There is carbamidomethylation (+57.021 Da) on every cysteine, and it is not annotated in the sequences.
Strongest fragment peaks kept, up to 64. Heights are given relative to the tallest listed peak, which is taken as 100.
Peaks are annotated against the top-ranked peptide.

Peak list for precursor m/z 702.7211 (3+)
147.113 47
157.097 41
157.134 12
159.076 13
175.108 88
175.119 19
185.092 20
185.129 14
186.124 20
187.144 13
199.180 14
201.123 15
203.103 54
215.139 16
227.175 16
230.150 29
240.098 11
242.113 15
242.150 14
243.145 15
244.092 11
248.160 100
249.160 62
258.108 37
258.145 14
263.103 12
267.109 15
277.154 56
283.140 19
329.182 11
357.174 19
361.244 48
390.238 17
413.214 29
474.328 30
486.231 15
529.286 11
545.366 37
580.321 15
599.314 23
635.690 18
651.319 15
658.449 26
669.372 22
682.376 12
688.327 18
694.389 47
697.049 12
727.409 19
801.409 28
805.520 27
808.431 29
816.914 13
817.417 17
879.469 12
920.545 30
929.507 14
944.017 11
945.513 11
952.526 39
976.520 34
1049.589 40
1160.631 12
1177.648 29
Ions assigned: 147.113 = y1 +K, 248.160 = y2 +T, 361.244 = y3 +L, 474.328 = y4 +L, 545.366 = y5 +A, 658.449 = y6 +L, 805.520 = y7 +F, 920.545 = y8 +D, 1049.589 = y9 +E, 1177.648 = y10 +Q, 952.526 = y17^2+, 203.103 = b2 +TT, 688.327 = b7, 801.409 = b8 +L, 929.507 = b9 +K, 529.286 = b10^2+ +Q, 651.319 = b12^2+ +ED, 816.914 = b15^2+ +FLA, 230.150 = y2-H2O, 580.321 = y10-H2O^2+, 944.017 = y17-NH3^2+, 185.092 = b2-H2O, 242.113 = b3-H2O, 175.108 = a2, 697.049 = precursor-NH3^3+, 157.134 = int(LA-CO), 159.076 = int(TG), 185.129 = int(LA), 186.124 = int(GK), 187.144 = int(LT-CO), 199.180 = int(LL-CO), 215.139 = int(LT), 227.175 = int(LL), 240.098 = int(QE-H2O), 243.145 = int(KN), 244.092 = int(NE), 258.108 = int(QE), 263.103 = int(DF), 357.174 = int(NEL), 817.417 = b15^2+ 13C
Assignment: TTGGKNELKQEDFLALLTK, probability 0.99
Matched intensity: 65%
Bond coverage: 13 of 18
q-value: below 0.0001
Source protein: Basal-body rod modification protein FlgD (flgD, B6EJG6)
Taxon: Aliivibrio salmonicida
Precursor neutral mass: 2105.141 Da

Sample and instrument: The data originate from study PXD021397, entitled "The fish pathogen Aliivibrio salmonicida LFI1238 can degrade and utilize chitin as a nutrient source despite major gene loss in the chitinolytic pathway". Source species: Aliivibrio salmonicida LFI1238. The sample: strain: LFI1238; medium: minimal medium with 1% beta-chitin as sole carbon source; time: mid-exponential phase. The proteins had been digested by trypsin. Recorded with HCD fragmentation (instrument: Q Exactive).